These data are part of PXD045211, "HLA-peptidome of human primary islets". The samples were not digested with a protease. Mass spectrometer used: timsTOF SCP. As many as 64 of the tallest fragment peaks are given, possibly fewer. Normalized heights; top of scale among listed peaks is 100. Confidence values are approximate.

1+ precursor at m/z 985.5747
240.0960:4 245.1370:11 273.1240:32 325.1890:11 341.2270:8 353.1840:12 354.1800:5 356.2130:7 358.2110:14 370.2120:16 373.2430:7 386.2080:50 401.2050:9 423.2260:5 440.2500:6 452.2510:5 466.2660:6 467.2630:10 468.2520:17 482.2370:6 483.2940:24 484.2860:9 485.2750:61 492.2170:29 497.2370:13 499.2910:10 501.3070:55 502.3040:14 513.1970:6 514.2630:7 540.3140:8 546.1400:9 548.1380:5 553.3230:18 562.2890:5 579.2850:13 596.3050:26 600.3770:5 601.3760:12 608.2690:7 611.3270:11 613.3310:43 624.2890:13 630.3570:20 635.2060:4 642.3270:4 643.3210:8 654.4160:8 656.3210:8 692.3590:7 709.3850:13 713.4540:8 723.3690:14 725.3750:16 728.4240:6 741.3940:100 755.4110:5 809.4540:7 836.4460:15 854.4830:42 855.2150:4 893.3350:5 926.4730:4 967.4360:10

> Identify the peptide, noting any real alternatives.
{"NSALVQQLI": "high"}

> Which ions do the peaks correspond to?
y3+ +QLI (373.2430); y4+ +Q (501.3070); y5+ +V (600.3770); y6+ +L (713.4540); b3+ +NSA (273.1240); b4+ +L (386.2080); b5+ +V (485.2750); b6+ +Q (613.3310); b7+ +Q (741.3940); b8+ +L (854.4830); y4-H2O+ (483.2940); y4-NH3+ (484.2860); b5-H2O+ (467.2630); b5-NH3+ (468.2520); b6-NH3+ (596.3050); b7-H2O+ (723.3690); b8-H2O+ (836.4460); a4+ (358.2110); QQL internal (370.2120); y4+ isotope (502.3040)

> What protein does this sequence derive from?
Serine/threonine-protein phosphatase 6 regulatory subunit 3 (PPP6R3, Q5H9R7), residues 477 to 485.

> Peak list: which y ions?
y3, y4, y5 and y6.

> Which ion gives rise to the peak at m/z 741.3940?
Peak m/z 741.3940 -> b7+: the first 7 residues (NSALVQQ), charge 1+.